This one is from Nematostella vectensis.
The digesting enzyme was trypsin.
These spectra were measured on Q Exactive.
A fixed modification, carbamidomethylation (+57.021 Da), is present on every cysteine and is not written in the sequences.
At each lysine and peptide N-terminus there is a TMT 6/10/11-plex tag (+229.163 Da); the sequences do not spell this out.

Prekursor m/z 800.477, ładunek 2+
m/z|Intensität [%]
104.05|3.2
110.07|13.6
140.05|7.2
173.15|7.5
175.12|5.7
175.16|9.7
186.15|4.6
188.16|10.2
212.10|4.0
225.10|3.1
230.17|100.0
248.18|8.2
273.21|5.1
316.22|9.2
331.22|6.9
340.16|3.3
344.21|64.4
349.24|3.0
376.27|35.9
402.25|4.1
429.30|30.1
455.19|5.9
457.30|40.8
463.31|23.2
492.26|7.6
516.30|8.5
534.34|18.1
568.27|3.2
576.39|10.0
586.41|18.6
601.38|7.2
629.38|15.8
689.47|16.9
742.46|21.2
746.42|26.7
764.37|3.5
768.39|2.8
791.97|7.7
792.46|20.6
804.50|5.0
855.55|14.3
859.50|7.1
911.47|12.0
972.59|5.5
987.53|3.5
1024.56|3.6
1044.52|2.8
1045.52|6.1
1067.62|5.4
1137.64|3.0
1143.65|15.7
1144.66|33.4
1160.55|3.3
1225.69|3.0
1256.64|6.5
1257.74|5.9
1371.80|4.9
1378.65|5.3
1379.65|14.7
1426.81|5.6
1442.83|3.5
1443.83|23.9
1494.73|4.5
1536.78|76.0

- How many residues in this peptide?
  10 amino acid residues.

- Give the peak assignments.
  376.27  y1 +K
463.31  y2 +S
576.39  y3 +L
689.47  y4 +L
804.50  y5 +D
1143.65  y8 +PNQ
344.21  b1 +N
457.30  b2 +L
911.47  b6
1024.56  b7 +L
1137.64  b8 +L
316.22  a1
429.30  a2
340.16  int. PNQ
455.19  int. PNQD
568.27  int. PNQDL
230.17  tag ion

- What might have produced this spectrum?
  NLPNQDLLSK (prob. 99%)

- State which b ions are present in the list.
  b1, b2, b6, b7 and b8.

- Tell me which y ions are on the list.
  y1, y2, y3, y4, y5 and y8.